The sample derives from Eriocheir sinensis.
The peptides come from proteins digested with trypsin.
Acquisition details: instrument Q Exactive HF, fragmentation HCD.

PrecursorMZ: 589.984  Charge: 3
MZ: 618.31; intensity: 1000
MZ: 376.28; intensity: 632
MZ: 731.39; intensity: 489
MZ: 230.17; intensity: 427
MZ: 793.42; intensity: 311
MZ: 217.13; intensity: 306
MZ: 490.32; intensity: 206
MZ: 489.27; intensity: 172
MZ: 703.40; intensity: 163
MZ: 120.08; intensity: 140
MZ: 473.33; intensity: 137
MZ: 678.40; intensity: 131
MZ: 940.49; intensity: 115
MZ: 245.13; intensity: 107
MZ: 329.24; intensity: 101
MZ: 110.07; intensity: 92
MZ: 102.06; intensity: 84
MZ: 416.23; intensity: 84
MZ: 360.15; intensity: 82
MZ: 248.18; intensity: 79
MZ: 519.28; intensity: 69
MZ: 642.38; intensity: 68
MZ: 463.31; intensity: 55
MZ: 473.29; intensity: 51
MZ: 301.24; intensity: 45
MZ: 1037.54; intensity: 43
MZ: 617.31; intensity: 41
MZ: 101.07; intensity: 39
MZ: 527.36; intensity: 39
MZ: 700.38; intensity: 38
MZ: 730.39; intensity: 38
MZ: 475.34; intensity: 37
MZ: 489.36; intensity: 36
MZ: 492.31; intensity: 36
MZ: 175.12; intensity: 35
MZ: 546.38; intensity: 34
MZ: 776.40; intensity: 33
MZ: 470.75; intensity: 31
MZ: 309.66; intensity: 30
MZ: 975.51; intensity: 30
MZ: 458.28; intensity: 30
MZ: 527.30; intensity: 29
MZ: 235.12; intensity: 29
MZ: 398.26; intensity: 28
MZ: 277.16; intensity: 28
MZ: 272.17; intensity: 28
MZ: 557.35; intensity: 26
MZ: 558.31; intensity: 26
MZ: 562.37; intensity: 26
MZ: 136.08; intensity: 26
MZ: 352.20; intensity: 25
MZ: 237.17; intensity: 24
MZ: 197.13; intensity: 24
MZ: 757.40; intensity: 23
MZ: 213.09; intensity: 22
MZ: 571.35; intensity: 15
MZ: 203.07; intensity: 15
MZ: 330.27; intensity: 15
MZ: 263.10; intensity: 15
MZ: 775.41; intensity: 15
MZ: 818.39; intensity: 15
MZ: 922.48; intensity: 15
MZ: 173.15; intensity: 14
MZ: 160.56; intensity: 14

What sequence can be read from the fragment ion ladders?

Neutral precursor mass: 1766.930 Da, from m/z 589.984 at charge 3+.

y-ion series, C-terminus onward, starting at 19.018 (water plus a proton):
y1 376.28: +357.26 = K(+229.16)
y2 490.32: +114.04 = N
y4 678.40: +188.08 = a mass that would fit G + M, or S + T
y5 793.42: +115.02 = tentatively D
y6 940.49: +147.07 = F
y7 1037.54: +97.05 = P
From the last y ion to the whole peptide (MH+): 730.40 = an unresolved gap

Beginning at a proton (1.007), read the b ions from the N-terminus:
b1 329.24: +328.23 = V with the terminal +229.16
b2 489.27: +160.03 = C(+57.02)
b3 618.31: +129.04 = E
b4 731.39: +113.08 = L/I
b6 975.51: +244.12 = a mass that would fit F + P, or L/I + M

Result: [TMT6plex]-VC[Carbamidomethyl]ELPF[gap 115.02][gap 188.08]NK[TMT6plex], incomplete where a mass is shown. I and L are not distinguished.

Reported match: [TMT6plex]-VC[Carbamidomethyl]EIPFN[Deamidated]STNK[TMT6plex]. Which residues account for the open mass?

115.02: N[Deamidated], 115.027 by calculation
188.08: ST, 188.080 by calculation
Total: 1766.928 Da calculated, 1766.930 Da from the precursor.

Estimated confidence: very strong
Fragment matches: 376.28 y1, 490.32 y2, 678.40 y4, 793.42 y5, 940.49 y6, 470.75 y6^2, 1037.54 y7, 519.28 y7^2, 329.24 b1, 489.27 b2, 618.31 b3, 731.39 b4, 975.51 b6, 473.29 y2-NH3, 775.41 y5-H2O, 776.40 y5-NH3, 922.48 y6-H2O, 301.24 a1, 703.40 a4, 203.07 int. N[Deamidated]S, 217.13 int. PF-CO, 245.13 int. PF, 263.10 int. FN[Deamidated], 360.15 int. PFN[Deamidated], 102.06 imm. E, 120.08 imm. F, 230.17 tag ion